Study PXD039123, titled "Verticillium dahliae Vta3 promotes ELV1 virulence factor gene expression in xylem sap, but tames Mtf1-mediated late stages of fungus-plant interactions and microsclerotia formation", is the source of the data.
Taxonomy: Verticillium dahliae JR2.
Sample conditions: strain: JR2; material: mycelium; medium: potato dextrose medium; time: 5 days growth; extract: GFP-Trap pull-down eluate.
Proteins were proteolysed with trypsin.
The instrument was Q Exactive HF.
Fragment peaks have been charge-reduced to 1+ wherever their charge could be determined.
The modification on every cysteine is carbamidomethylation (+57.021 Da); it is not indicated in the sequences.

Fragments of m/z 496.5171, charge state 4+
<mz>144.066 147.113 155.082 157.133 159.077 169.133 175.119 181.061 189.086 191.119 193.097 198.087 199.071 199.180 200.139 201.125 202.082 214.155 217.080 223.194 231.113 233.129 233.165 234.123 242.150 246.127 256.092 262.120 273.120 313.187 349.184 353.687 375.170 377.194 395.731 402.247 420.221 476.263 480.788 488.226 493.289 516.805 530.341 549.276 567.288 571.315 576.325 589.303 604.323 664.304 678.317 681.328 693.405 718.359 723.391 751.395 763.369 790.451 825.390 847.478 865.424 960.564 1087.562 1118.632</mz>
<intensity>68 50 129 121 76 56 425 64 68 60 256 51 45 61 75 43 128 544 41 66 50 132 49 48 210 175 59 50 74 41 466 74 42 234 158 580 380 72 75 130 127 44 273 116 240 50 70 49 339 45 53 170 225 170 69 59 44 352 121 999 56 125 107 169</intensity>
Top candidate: GYRVQFNSALGPYKGGLR
Confidence: 99%
Mods: none | Elemental formula: C90H139N27O24 | Error: -4.7 ppm | Explained intensity: 56% | Bond coverage: 12 of 17 | Protein's organism: Verticillium dahliae | Observed mass: 1982.039 Da | Residues whose order the peaks leave open: G1-R3, S8-A9, G15-L17
Matched peaks: 847.478 [y8] | 402.247 [y4] | 175.119 [y1] | 790.451 [y7] | 604.323 [b5] | 530.341 [y5] | 193.097 [a2] | 377.194 [b3] | 693.405 [y6] | 242.150 [ALG internal] | 718.359 [b13-18^2+] | 1118.632 [y11] | 395.731 [y7^2+] | 155.082 [GP internal] | 202.082 [NS internal] | 960.564 [y9] | 159.077 [SA internal] | 480.788 [y9^2+] | 273.120 [NSA internal] | 476.263 [b4] | 576.325 [a5] | 723.391 [a6] | 751.395 [b6] | 262.120 [FN internal] | 234.123 [FN-28 internal]